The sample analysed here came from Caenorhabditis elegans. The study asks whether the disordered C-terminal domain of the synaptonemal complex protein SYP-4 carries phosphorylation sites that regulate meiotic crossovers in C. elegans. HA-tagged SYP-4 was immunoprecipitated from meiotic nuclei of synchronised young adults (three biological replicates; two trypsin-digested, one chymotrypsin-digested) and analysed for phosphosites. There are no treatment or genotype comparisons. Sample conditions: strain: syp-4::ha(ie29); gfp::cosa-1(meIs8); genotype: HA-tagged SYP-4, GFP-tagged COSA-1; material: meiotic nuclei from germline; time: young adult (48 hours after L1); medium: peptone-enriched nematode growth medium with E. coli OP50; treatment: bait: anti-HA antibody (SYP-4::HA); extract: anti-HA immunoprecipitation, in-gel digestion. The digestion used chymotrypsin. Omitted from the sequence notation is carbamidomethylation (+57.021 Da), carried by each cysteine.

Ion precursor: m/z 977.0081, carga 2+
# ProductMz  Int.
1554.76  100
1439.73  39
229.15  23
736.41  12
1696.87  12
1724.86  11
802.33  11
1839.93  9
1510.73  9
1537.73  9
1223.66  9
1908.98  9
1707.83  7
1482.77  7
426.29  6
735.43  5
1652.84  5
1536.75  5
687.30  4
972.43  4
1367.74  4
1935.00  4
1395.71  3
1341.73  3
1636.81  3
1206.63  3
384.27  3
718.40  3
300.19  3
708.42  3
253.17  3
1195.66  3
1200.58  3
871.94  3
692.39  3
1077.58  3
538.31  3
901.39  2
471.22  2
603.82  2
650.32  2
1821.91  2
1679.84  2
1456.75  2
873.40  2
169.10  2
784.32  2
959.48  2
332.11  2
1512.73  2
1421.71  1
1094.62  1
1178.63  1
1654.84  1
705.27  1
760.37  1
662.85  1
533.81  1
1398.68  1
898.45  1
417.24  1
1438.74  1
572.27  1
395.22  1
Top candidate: LRREPTPPFETDDVAPL - very high
Modified residues: none
Elemental formula: C87H137N23O28
Explained intensity: 74%
Protein match: Reticulon-like protein (ret-1, G5EDI2)
Location: 2948-2964
Organism: Caenorhabditis elegans
Precursor neutral mass: 1952.002 Da
Marked peaks: 169.10 -> internal AP; 229.15 -> y(2)+; 253.17 -> b(2)-NH3+; 300.19 -> y(3)+; 332.11 -> internal TDD; 426.29 -> b(3)+; 471.22 -> internal PPFE; 538.31 -> b(4)-NH3+; 572.27 -> internal PPFET; 603.82 -> b(10)-NH3++; 662.85 -> b(11)++; 687.30 -> internal PPFETD; 735.43 -> b(6)-H2O+; 736.41 -> b(6)-NH3+; 1077.58 -> b(9)-NH3+; 1094.62 -> b(9)+; 1195.66 -> a(10)+; 1200.58 -> y(11)+; 1206.63 -> b(10)-NH3+; 1223.66 -> b(10)+; 1398.68 -> y(13)+; 1421.71 -> b(12)-H2O+; 1439.73 -> b(12)+; 1536.75 -> b(13)-H2O+; 1537.73 -> b(13)-NH3+; 1554.76 -> b(13)+; 1636.81 -> b(14)-NH3+; 1696.87 -> a(15)+; 1707.83 -> b(15)-NH3+; 1724.86 -> b(15)+; 1821.91 -> b(16)+; 1839.93 -> y(16)+